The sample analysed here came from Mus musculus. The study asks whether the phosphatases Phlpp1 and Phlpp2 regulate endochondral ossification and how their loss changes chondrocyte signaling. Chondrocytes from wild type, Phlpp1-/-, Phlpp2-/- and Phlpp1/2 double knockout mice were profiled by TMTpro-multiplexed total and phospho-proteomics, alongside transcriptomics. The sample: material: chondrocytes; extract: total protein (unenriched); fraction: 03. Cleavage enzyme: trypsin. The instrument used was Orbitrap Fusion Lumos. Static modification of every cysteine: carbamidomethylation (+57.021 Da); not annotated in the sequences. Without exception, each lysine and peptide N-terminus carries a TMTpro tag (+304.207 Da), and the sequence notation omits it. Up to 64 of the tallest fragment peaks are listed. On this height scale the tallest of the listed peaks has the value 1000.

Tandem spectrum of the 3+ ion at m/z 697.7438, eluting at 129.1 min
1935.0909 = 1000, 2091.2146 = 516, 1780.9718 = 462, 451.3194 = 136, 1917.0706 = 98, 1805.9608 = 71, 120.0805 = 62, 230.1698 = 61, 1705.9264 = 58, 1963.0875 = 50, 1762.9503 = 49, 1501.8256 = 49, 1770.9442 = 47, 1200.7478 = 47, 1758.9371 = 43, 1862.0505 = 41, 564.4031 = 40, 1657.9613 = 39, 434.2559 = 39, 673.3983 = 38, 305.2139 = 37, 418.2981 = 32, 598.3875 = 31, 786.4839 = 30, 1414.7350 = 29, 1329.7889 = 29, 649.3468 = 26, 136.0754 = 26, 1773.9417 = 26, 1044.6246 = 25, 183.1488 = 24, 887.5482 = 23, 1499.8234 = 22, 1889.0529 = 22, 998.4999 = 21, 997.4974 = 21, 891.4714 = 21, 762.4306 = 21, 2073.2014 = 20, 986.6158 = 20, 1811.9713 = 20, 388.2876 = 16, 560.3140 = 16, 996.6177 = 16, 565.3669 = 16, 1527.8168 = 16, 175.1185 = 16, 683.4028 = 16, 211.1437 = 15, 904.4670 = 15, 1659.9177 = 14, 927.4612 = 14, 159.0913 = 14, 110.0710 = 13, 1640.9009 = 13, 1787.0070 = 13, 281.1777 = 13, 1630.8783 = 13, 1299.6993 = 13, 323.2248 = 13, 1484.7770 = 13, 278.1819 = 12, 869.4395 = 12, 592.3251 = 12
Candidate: not identified